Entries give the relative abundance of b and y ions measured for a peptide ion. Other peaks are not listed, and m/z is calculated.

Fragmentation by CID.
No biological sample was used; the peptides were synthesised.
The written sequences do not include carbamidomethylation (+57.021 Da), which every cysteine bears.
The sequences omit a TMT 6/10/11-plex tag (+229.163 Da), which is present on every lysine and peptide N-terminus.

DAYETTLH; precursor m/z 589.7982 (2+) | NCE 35
269.161, 12% [y2]
345.197, 6% [b1]
370.208, 4% [y3]
416.234, 3% [b2]
471.256, 10% [y4]
579.298, 4% [b3]
708.340, 23% [b4]
809.388, 11% [b5]
834.399, 3% [y7]
910.436, 37% [b6]
1023.520, 100% [b7]

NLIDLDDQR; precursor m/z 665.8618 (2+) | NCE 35
267.119, 2% [y4++]
303.178, 81% [y2]
344.213, 6% [b1]
418.204, 15% [y3]
457.297, 9% [b2]
533.231, 1% [y4]
570.381, 9% [b3]
646.315, 40% [y5]
685.408, 48% [b4]
761.342, 4% [y6]
798.492, 5% [b5]
874.427, 5% [y7]
913.519, 29% [b6]
987.511, 4% [y8]
1028.546, 100% [b7]
1156.605, 4% [b8]

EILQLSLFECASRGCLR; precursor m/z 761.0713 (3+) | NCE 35
288.203, 4% [y2]
331.182, 13% [y5++]
359.213, 23% [b1]
374.698, 3% [y6++]
410.216, 3% [y7++]
448.234, 20% [y3]
472.297, 28% [b2]
490.232, 41% [y8++]
505.255, 26% [y4]
554.753, 3% [y9++]
585.381, 31% [b3]
628.287, 7% [y10++]
661.356, 4% [y5]
684.829, 13% [y11++]
713.440, 56% [b4]
728.345, 31% [y12++]
748.388, 11% [y6]
784.887, 8% [y13++]
819.425, 2% [y7]
826.524, 18% [b5]
848.917, 17% [y14++]
888.979, 27% [b13++]
905.459, 47% [y15++]
913.556, 23% [b6]
917.490, 9% [b14++]
962.001, 100% [y16++]
979.456, 4% [y8]
997.505, 39% [b15++]
1026.640, 46% [b7]
1054.047, 48% [b16++]
1108.499, 1% [y9]
1173.708, 8% [b8]
1302.751, 15% [b9]
1533.818, 1% [b11]

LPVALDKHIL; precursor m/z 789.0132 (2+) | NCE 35
343.254, 50% [b1]
382.245, 2% [y3]
440.307, 2% [b2]
519.829, 2% [y7++]
539.375, 7% [b3]
598.394, 6% [b7++]
610.413, 8% [b4]
617.890, 15% [y9++]
666.924, 45% [b8++]
723.497, 58% [b5]
739.503, 52% [y4]
838.524, 46% [b6]
854.530, 11% [y5]
967.614, 8% [y6]
1038.651, 10% [y7]
1137.719, 2% [y8]
1195.781, 3% [b7]
1234.772, 100% [y9]

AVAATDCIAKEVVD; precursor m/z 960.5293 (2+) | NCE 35
301.207, 5% [b1]
400.276, 7% [b2]
471.313, 10% [b3]
501.805, 1% [y7++]
542.350, 6% [b4]
639.334, 1% [y9++]
643.398, 11% [b5]
689.858, 3% [y10++]
725.376, 2% [y11++]
730.421, 16% [b10++]
758.425, 21% [b6]
760.895, 3% [y12++]
794.942, 64% [b11++]
810.429, 6% [y13++]
818.482, 10% [y5]
844.476, 87% [b12++]
889.519, 14% [y6]
894.010, 100% [b13++]
918.455, 11% [b7]
1002.603, 5% [y7]
1031.539, 6% [b8]
1102.576, 7% [b9]
1162.634, 14% [y8]
1277.661, 10% [y9]
1378.708, 6% [y10]
1449.746, 4% [y11]
1520.783, 7% [y12]
1588.877, 2% [b11]
1619.851, 2% [y13]

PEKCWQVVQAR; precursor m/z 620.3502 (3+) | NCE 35
175.119, 3% [y1]
246.156, 3% [y2]
374.215, 6% [y3]
407.265, 29% [b3++]
456.266, 24% [b2]
473.283, 35% [y4]
487.281, 35% [b4++]
523.764, 6% [y8++]
572.352, 29% [y5]
580.320, 35% [b5++]
644.350, 100% [b6++]
693.884, 65% [b7++]
700.410, 29% [y6]
702.393, 56% [y9++]
743.418, 68% [b8++]
766.914, 9% [y10++]
807.447, 47% [b9++]
813.523, 3% [b3]
842.966, 82% [b10++]
886.489, 15% [y7]
1046.520, 9% [y8]

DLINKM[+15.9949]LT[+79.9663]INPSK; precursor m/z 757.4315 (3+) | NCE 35
280.684, 2% [y3++]
337.705, 1% [y4++]
345.197, 15% [b1]
376.276, 18% [y1]
458.281, 8% [b2]
463.308, 5% [y2]
521.837, 20% [b5++]
560.361, 100% [y3]
571.365, 12% [b3]
595.354, 21% [b6++]
614.814, 8% [y8++]
651.896, 30% [b7++]
674.403, 75% [y4]
685.408, 11% [b4]
742.403, 5% [b8++]
787.488, 69% [y5]
793.443, 8% [y9++]
798.945, 9% [b9++]
850.465, 9% [y10++]
855.967, 81% [b10++]
907.007, 3% [y11++]
948.009, 2% [b12++]
963.549, 19% [y12++]
968.502, 6% [y6]
1042.666, 4% [b5]
1081.586, 2% [y7]
1228.621, 1% [y8]

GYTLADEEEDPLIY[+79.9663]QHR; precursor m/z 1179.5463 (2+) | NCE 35
440.236, 2% [y3]
450.255, 3% [b2]
551.303, 7% [b3]
561.261, 2% [y8++]
664.387, 5% [b4]
683.266, 7% [y4]
690.303, 2% [y10++]
735.424, 10% [b5]
754.825, 3% [y11++]
796.350, 7% [y5]
812.338, 3% [y12++]
847.857, 2% [y13++]
850.451, 38% [b6]
904.399, 4% [y14++]
909.434, 9% [y6]
954.922, 3% [y15++]
979.493, 11% [b7]
1006.487, 100% [y7]
1036.454, 5% [y16++]
1092.490, 8% [b16++]
1108.536, 20% [b8]
1121.514, 68% [y8]
1237.579, 14% [b9]
1250.557, 3% [y9]
1352.605, 83% [b10]
1379.599, 4% [y10]
1449.658, 4% [b11]
1508.642, 11% [y11]
1562.742, 4% [b12]
1623.669, 3% [y12]
1675.826, 8% [b13]
1694.706, 3% [y13]
1807.790, 1% [y14]
1908.838, 2% [y15]
1918.856, 2% [b14]

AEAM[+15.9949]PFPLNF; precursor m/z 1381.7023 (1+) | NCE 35
430.250, 23% [b2]
490.266, 16% [y4]
501.287, 34% [b3]
637.334, 5% [y5]
648.322, 64% [b4]
734.387, 37% [y6]
745.375, 5% [b5]
881.423, 9% [y7]
892.444, 100% [b6]
952.460, 3% [y8]
989.496, 2% [b7]
1081.502, 2% [y9]
1102.580, 43% [b8]
1216.623, 80% [b9]

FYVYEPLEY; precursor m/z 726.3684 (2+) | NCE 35
311.124, 3% [y2]
521.261, 40% [y4]
639.370, 8% [b3]
650.303, 5% [y5]
802.434, 11% [b4]
813.367, 3% [y6]
931.476, 100% [b5]
1141.613, 11% [b7]
1270.656, 3% [b8]